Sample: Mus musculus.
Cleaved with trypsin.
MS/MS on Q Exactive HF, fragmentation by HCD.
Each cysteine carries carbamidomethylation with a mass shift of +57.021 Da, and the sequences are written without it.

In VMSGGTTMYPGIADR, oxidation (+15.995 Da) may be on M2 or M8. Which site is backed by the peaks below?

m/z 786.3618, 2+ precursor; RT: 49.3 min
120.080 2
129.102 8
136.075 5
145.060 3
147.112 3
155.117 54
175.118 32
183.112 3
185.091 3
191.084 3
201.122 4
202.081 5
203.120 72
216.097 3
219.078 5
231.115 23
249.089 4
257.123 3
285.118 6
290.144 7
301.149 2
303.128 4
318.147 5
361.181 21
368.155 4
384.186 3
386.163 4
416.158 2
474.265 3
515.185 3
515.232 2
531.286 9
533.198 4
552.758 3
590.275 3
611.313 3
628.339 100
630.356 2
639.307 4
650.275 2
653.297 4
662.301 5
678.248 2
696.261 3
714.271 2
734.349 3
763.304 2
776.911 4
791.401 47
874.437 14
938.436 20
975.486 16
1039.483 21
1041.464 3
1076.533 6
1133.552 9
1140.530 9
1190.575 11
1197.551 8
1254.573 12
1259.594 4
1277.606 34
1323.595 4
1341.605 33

M8 is the site: VMSGGTTM(+15.99)YPGIADR. The observation of b2 at 231.115, y9 at 1039.483 and y13 at 1341.605 is consistent with M8 and inconsistent with M2.

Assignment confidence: 0.99
Marked peaks: 136.075 is imm(Y), 145.060 is int(SG), 175.118 is y1, 191.084 is int(MS-CO), 202.081 is int(SGG), 203.120 is a2, 216.097 is int(GGT), 219.078 is int(MS), 231.115 is b2, 249.089 is int(TM(+15.99)), 290.144 is y2, 303.128 is int(SGGT), 318.147 is b3, 361.181 is y3, 474.265 is y4, 531.286 is y5, 590.275 is y11-H2O²⁺, 611.313 is y6-NH3, 628.339 is y6, 662.301 is y13-H2O²⁺, 763.304 is b8-H2O, 791.401 is y7, 874.437 is y8-CH4SO, 938.436 is y8, 975.486 is y9-CH4SO, 1039.483 is y9, 1076.533 is y10-CH4SO, 1133.552 is y11-CH4SO, 1140.530 is y10, 1190.575 is y12-CH4SO, 1197.551 is y11, 1254.573 is y12, 1277.606 is y13-CH4SO, 1323.595 is y13-H2O, 1341.605 is y13